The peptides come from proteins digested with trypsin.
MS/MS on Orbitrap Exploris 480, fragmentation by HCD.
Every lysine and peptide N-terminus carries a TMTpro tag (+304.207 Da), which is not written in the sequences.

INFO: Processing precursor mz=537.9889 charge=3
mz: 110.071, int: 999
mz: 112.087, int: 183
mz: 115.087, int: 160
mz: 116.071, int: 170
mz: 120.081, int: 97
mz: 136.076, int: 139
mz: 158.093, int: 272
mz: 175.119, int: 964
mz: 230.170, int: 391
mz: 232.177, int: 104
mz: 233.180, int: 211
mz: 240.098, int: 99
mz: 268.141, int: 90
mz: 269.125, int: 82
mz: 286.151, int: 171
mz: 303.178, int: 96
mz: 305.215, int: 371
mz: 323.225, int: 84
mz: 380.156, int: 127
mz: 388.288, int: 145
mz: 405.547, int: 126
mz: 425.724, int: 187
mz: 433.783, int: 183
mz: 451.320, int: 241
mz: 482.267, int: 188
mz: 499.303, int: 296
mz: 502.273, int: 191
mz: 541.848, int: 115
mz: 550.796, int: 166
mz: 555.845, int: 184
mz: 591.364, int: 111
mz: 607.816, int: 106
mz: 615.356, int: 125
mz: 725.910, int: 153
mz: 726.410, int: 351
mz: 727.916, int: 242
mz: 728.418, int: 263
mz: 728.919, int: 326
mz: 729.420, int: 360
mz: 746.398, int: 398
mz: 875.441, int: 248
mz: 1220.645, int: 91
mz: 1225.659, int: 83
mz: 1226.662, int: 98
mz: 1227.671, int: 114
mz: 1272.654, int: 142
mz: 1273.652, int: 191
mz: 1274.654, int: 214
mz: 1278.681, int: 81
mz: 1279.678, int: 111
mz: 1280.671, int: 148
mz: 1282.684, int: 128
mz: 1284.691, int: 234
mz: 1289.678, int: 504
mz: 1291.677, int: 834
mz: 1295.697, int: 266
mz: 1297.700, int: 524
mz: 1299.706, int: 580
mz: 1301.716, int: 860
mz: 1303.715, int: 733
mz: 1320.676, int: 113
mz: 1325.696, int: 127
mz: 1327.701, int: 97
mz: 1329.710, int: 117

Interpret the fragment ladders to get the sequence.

Charge 3+ and m/z 537.9889 put the neutral mass of the precursor at 1610.945 Da.

y ladder from the C-terminus, baseline water + proton = 19.018:
y1 175.119: +156.101 = R
y2 303.178: +128.059 = Q
y4 502.273: +199.095 = a gap that may be A + Q (this step gives no order)
y5 615.356: +113.083 = L/I
y6 746.398: +131.042 = M
y7 875.441: +129.043 = E
Step from the final y ion to the whole peptide (MH+): 736.51 = K(+304.21) with the terminal +304.21

What the steps support is KEML{199.095}QR; they leave the rest open. L = Leu or Ile.

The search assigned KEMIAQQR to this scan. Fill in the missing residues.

- AQ: calculated 199.096, observed 199.095
Whole peptide: calculated 1610.942 Da, measured 1610.945.

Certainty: near certain
Peak assignments: imm R-NH3 (112.087), y1-NH3 (158.093), y1 (175.119), y2-NH3 (286.151), y2 (303.178), cleaved tag (305.215), b2++ (433.783), b3++ (499.303), y4 (502.273), b4++ (555.845), b5++ (591.364), y5 (615.356), y6 (746.398), y7 (875.441)